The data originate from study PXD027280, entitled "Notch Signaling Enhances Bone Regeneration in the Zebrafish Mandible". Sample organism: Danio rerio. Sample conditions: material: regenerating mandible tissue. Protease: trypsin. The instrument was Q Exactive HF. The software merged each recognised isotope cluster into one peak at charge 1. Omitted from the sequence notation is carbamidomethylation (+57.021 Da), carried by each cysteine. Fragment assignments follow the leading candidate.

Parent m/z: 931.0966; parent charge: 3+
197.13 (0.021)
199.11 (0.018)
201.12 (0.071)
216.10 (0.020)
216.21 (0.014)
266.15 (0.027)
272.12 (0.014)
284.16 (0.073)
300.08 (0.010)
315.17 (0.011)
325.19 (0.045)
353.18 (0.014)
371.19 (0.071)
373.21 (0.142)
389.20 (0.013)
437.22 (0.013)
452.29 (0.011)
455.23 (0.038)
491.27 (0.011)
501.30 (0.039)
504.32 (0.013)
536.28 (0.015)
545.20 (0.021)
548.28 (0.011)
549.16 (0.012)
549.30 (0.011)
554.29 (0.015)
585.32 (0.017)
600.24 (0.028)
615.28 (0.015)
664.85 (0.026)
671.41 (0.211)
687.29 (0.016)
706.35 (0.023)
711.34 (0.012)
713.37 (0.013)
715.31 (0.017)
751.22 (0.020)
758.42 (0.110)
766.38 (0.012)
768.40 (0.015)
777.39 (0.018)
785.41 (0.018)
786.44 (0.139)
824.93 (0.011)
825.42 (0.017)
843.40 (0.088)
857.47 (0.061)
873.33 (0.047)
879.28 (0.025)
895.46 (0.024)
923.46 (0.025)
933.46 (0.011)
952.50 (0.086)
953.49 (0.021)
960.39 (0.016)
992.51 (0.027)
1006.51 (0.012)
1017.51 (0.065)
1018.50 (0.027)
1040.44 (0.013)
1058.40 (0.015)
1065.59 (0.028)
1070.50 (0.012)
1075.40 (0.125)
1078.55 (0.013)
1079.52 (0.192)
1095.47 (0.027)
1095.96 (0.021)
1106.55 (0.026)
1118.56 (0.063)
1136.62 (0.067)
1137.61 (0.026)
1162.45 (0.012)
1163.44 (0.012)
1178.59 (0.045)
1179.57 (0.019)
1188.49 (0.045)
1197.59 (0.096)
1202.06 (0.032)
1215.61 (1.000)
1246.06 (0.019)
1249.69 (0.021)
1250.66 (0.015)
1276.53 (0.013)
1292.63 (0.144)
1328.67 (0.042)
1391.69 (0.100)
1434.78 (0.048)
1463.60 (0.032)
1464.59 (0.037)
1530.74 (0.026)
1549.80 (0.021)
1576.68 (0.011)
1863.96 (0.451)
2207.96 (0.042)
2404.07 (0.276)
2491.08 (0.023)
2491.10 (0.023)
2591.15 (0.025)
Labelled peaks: y3 373.21 | y4 501.30 | y6 671.41 | y7 786.44 | y8 857.47 | y9 1017.51 | y10 1118.56 | y11 1215.61 | y12 1328.67 | y12++ 664.85 | y14 1530.74 | y22++ 1202.06 | y24 2591.15 | b2 201.12 | b4 389.20 | b6 585.32 | b7 713.37 | b14 1463.60 | b15 1576.68 | y11-H2O 1197.59 | y20-NH3++ 1095.47 | b3-H2O 284.16 | b4-H2O 371.19 | internal PV 197.13 | internal PT 199.11 | internal PVQ 325.19 | internal PTCAN(deam) 545.20 | internal PVQCD 600.24
Sequences that fit:
#1 VTTSPVQCDSADSDIPTCAN(deam)GLKPEK (prob. 0.99)
Mods: deamidation on N20; Molecular formula: C114H187N31O46S2; Calculated monoisotopic mass: 2790.2688 Da; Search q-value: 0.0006; From protein: Uncharacterized protein muc5.2 (muc5.2, A0AB32TF33); Position in protein: 5366-5391; Organism: Danio rerio; Order not fixed by the main ion series: V1-T2, T3-S4, P5-V6, C8-D12, S13-D14, G21-L22, P24-K26